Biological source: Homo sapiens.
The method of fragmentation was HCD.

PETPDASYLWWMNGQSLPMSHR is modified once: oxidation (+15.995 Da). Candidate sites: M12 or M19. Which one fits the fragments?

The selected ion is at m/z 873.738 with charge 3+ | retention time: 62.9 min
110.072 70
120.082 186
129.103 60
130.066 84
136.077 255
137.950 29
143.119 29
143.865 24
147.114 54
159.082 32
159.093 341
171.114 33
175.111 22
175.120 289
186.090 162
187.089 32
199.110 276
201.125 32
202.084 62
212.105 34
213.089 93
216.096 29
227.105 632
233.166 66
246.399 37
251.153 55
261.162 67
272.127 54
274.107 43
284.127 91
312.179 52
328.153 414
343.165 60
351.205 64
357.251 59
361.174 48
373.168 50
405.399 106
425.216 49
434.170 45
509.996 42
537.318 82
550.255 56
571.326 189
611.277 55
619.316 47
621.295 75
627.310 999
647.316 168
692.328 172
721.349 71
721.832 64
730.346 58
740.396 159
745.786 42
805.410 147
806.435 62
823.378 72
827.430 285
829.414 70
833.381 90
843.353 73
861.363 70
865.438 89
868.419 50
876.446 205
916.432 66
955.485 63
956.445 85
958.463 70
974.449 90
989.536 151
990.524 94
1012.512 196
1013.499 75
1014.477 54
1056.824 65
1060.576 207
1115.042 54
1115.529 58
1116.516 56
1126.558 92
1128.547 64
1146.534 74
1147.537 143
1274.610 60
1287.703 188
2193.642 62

Localized to M12: PETPDASYLWWM[Oxidation]NGQSLPMSHR. M12 fits y5 at 627.310, y7 at 827.430 and y9 at 1012.512; the alternative, M19, fails to.

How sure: 99%
Identified fragments: y1 +R 175.12; y2 +H 312.18; y5 +PMS 627.31; y6 +L 740.40; y7 +S 827.43; y8 +Q 955.49; y9 +G 1012.51; y10 +N 1126.56; y12++ +WM[Oxidation] 730.35; y13++ +W 823.38; y19++ 1146.53; b2 +PE 227.11; b3 +T 328.15; b6 +PDA 611.28; b8 +SY 861.36; b9 +L 974.45; y12-NH3++ 721.83; b8-H2O 843.35; b9-H2O 956.45; a2 199.11; a8 833.38; int GQ 186.09; int SL 201.13; int PD 213.09; int DAS 274.11; int PDA 284.13; int WW 373.17; imm H 110.07; imm Y 136.08; imm W 159.09